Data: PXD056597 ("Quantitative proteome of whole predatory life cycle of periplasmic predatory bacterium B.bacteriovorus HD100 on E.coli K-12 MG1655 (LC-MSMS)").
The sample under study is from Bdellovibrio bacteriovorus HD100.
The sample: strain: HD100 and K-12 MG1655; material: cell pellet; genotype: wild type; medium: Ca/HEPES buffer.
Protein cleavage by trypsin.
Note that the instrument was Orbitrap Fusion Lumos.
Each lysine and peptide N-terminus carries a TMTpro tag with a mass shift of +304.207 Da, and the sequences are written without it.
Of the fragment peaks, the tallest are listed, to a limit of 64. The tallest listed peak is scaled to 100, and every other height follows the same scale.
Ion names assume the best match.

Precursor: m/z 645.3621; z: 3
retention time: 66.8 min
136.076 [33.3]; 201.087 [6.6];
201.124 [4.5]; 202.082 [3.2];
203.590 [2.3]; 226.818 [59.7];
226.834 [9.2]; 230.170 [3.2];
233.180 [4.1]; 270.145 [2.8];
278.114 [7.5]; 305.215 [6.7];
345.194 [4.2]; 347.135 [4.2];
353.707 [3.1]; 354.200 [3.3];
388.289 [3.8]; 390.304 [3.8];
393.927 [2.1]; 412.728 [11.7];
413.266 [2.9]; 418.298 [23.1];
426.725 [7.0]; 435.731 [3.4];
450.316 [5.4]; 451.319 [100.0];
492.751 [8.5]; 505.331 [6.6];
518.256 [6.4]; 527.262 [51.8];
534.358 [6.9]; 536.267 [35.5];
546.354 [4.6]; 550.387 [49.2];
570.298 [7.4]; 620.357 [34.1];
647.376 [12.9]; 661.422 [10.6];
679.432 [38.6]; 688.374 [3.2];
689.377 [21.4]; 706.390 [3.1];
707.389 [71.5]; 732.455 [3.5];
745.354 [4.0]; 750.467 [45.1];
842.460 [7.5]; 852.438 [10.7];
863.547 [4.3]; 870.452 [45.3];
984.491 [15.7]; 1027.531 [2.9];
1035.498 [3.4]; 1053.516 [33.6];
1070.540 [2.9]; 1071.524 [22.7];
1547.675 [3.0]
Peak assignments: 136.076 Imm-Y, 201.087 AE internal, 201.124 SL internal, 202.082 NS internal, 278.114 YN internal, 305.215 tag ion, 390.304 a1, 418.298 b1, 451.319 y1, 505.331 b2, 550.387 y2, 620.357 b3, 661.422 y3-18, 679.432 y3, 689.377 b4-18, 707.389 b4, 732.455 y4-18, 750.467 y4, 842.460 a5, 852.438 b5-18, 863.547 y5, 870.452 b5, 984.491 b6, 1053.516 b7-18, 1071.524 b7
ID: ISDSYNSLAEVK
Confidence: almost certain
Runners-up: none
Molecular formula: C73[13C]14H142N16[15N]4O28
Share of listed intensity explained: 68%
Protein match: Uncharacterized protein (Bd1473, Q6MMZ6)
Residues: 206-217
Neutral mass: 1933.064 Da
Residues whose order the peaks leave open: none